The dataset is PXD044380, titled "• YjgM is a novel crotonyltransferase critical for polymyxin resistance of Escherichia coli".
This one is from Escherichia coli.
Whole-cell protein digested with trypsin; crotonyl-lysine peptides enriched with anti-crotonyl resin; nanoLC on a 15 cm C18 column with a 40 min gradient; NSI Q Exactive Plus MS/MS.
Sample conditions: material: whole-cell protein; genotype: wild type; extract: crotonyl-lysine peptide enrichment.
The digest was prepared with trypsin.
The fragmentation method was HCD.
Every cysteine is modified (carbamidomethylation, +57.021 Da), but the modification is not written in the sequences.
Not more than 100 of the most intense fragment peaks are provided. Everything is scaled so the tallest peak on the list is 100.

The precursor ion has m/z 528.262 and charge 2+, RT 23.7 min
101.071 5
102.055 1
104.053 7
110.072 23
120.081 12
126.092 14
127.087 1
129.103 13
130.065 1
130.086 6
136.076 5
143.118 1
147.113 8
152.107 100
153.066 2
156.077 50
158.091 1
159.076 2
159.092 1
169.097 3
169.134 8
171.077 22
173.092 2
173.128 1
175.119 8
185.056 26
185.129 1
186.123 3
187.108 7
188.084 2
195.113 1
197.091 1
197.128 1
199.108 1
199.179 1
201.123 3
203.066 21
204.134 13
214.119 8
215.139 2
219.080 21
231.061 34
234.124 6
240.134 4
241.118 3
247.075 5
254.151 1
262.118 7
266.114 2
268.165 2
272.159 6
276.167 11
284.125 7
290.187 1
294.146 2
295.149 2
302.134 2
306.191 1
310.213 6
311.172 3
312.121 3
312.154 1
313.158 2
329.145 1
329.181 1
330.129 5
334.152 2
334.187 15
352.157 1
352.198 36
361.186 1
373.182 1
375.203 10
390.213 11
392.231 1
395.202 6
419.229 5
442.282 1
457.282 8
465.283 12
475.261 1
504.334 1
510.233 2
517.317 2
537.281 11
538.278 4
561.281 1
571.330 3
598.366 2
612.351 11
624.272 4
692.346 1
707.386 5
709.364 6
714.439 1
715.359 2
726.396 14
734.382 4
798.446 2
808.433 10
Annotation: y1+ = 156.077; y2+ = 352.198; b2+ = 231.061; immonium H = 110.072; a2+ = 203.066; y2-H2O+ = 334.187; y5+ = 726.396; immonium F = 120.081; y3+ = 465.283; y4+ = 612.351; int(NFL) = 375.203; y6-NH3+ = 808.433; int(FLK[Crotonyl]) = 457.282; y5-NH3+ = 709.364; b3+ = 330.129; b3-H2O+ = 312.121; a3+ = 302.134; int(VNF) = 361.186; int(DVN) = 329.145
Top hit: DDVNFLK[Crotonyl]H
Chance of being right: 0.90
From protein: Fumarate reductase flavoprotein subunit (frdA, P00363)
Protein positions: 544-551
Measured neutral mass: 1054.509 Da
Order not shown by the fragments: none